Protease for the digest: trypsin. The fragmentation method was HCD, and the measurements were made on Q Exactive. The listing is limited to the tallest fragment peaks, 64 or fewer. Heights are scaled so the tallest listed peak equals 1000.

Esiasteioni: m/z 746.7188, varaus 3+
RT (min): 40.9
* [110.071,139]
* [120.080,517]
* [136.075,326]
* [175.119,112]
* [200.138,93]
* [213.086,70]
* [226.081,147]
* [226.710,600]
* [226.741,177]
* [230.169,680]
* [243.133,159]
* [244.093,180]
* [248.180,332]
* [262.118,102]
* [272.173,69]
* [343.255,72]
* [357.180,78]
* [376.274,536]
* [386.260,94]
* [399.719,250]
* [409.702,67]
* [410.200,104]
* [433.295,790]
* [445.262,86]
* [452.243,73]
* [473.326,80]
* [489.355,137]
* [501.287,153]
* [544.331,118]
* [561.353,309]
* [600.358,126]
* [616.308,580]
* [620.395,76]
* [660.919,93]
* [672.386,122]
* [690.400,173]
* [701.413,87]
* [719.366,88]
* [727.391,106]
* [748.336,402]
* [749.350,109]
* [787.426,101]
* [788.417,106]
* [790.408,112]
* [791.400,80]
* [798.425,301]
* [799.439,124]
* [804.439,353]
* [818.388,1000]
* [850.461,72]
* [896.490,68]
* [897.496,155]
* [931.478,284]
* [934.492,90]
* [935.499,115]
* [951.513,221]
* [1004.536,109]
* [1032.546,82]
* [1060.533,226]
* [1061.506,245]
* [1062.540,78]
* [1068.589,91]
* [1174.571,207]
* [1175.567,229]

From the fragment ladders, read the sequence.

For precursor m/z 746.7188 and charge 3+: neutral mass 2237.135 Da.

Reading the y ions from the C-terminus, with water plus a proton (19.018) as the start:
y1 376.274: +357.256 = K(+229.16)
y2 433.295: +57.021 = G
y3 561.353: +128.058 = Q
y4 690.400: +129.047 = E
y5 804.439: +114.039 = N
y6 951.513: +147.074 = F
Final y -> MH+: 1286.63 = a gap, not read here

b ions, from the N-terminus, starting at a proton (1.007):
b? 386.260: +385.253 = possibly R, or G + V, after taking off the terminal +229.16
b? 501.287: +115.027 = D
b? 616.308: +115.021 = D
b? 818.388: +202.080 = possibly A + M, or T + T
b? 931.478: +113.090 = L/I
b? 1060.533: +129.055 = E
b? 1174.571: +114.038 = N

Across the two ladders, b 1174.571 to the complement of y 951.513: 113.07 = L/I

That gives [385.253]DD[202.080]LENLFNEQGK(tmt); these steps do not settle the rest. Mass does not tell L from I, so L stands for either.

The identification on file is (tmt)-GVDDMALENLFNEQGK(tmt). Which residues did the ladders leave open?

385.253: (tmt)-GV, 385.253 by calculation
202.080: MA, 202.078 by calculation
Peptide mass: 2237.140 Da (calculated).

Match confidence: 99%
Ions assigned: b6 = 818.388, y2 = 433.295, tag ion = 230.169, b4 = 616.308, y1 = 376.274, immonium F = 120.080, y5 = 804.439, y3 = 561.353, b7 = 931.478, b9 isotope = 1175.567, b8 = 1060.533, y6 = 951.513, b9 = 1174.571, EN internal = 244.093, y4 = 690.400, LE internal = 243.133, b3 = 501.287, EN-H2O internal = 226.081, y4-H2O = 672.386, y3-NH3 = 544.331, FN internal = 262.118, y5-NH3 = 787.426, b2 = 386.260, y6-NH3 = 934.492, LEN internal = 357.180